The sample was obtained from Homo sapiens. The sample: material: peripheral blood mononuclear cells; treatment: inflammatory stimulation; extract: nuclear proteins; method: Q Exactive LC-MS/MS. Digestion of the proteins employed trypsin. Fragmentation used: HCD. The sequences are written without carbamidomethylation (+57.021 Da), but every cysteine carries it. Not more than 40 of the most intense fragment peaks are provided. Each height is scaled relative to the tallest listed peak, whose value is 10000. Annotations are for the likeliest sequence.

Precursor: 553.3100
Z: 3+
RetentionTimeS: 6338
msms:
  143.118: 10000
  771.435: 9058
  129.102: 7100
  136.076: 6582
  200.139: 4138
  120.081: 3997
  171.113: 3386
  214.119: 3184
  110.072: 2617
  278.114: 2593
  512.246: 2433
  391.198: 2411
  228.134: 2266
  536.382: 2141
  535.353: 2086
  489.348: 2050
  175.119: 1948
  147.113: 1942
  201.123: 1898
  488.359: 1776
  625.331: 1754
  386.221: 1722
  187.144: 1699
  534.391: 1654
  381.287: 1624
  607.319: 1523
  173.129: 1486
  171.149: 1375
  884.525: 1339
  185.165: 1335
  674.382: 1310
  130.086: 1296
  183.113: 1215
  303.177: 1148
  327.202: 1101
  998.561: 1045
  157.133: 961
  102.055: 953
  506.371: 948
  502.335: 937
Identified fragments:
y1 147.11
y4 502.34
y6 674.38
y7 771.44
y7^2 386.22
y8 884.53
y9 998.56
b2 171.11
y1-18 129.10
y1-17 130.09
a2 143.12
int LVN 327.20
int NLY 391.20
int PGDNK 512.25
int PGDNKL 625.33
Y immonium 136.08
Candidate sequences:
1. GLVNLYNLPGDNKLK | good, 90%
Chemical formula: C75H124N20O22; Theoretical neutral mass: 1656.9199 Da; Precursor error: -7.1 ppm; Bonds covered: 7 of 14; From protein: Mediator of RNA polymerase II transcription subunit 1 (MED1, Q15648); Organism: Homo sapiens; Precursor neutral mass: 1656.908 Da